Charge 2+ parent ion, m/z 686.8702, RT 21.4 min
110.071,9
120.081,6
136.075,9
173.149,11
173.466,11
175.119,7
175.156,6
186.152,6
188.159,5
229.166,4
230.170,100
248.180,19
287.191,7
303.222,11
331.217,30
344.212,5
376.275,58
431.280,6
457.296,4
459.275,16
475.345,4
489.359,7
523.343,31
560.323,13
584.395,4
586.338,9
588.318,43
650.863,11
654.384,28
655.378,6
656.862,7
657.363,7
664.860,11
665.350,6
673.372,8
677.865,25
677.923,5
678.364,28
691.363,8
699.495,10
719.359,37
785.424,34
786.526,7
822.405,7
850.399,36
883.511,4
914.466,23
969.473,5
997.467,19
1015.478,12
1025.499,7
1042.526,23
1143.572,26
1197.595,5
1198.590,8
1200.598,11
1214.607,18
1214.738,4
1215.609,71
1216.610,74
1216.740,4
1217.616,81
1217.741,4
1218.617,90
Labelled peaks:
y1 +K(tmt) 376.28
y2 +F 523.34
y3 +M 654.38
y4 +M 785.42
y5 +E 914.47
y6 +Q 1042.53
b1 +(tmt)-T 331.22
b2 +Q 459.28
b3 +E 588.32
b4 +M 719.36
b5 +M 850.40
b6 +F 997.47
y6-NH3 1025.50
a1 303.22
a2 431.28
a3 560.32
a4 691.36
a5 822.41
a6 969.47
p-H2O^2+ 677.87
p-NH3^2+ 678.36
imm F 120.08
cleaved tag 230.17
Ranking:
  (tmt)-TQEMMFK(tmt) | secure, 99%
Formula: C55[13C]8H103N11[15N]2O16S2; Calculated mass: 1371.7296 Da; Bond coverage: 6 of 6; Source protein: Dihydrolipoamide acetyltransferase component of pyruvate dehydrogenase complex (CTHT_0009610, G0S0D3); Species: Chaetomium thermophilum; Order not fixed by the main ion series: none

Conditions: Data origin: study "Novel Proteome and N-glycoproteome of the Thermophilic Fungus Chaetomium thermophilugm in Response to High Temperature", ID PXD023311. Species sampled: Thermochaetoides thermophila. Sample conditions: strain: CGMCC 3.17990; material: mycelium; medium: CCM medium; time: 3 days growth; temperature: 30, 50 and 55 °C mixed in one TMT set; fraction: 8. Digestion enzyme: trypsin. The mass spectrometer used was Q Exactive Plus, with HCD as the fragmentation method.